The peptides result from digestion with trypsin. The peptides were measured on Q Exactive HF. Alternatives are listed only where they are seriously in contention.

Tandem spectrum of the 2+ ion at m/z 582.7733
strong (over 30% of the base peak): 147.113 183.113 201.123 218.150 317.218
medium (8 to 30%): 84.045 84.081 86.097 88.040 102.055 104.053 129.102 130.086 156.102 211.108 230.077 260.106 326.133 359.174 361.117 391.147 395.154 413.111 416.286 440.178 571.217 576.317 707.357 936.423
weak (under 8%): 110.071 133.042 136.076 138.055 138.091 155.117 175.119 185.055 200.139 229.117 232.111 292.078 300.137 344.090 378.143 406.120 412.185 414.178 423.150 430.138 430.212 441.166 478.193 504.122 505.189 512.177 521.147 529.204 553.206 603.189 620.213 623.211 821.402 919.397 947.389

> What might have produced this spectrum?
EVDNMC(cam)VVAK
Match confidence: 99%

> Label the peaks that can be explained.
147.113 y1; 218.150 y2; 317.218 y3; 416.286 y4; 576.317 y5; 707.357 y6; 821.402 y7; 936.423 y8; 229.117 b2; 947.389 b8; 129.102 y1-H2O; 130.086 y1-NH3; 200.139 y2-H2O; 919.397 y8-NH3; 211.108 b2-H2O; 326.133 b3-H2O; 440.178 b4-H2O; 441.166 b4-NH3; 571.217 b5-H2O; 102.055 a1; 201.123 a2; 230.077 internal DN; 232.111 internal C(cam)V-CO; 260.106 internal C(cam)V; 292.078 internal MC(cam); 359.174 internal C(cam)VV; 361.117 internal DNM; 391.147 internal MC(cam)V; 406.120 internal NMC(cam); 430.212 internal C(cam)VVA; 505.189 internal NMC(cam)V; 521.147 internal DNMC(cam); 84.045 imm(E-H2O); 84.081 imm(K-NH3); 88.040 imm(D); 104.053 imm(M); 133.042 imm(C(cam))

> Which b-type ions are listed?
b2 and b8.

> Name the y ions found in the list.
y1, y2, y3, y4, y5, y6, y7 and y8.

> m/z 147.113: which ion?
The ion y1 gives the peak at m/z 147.113; it corresponds to the last residue (K), charge 1+.

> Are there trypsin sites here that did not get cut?
Zero.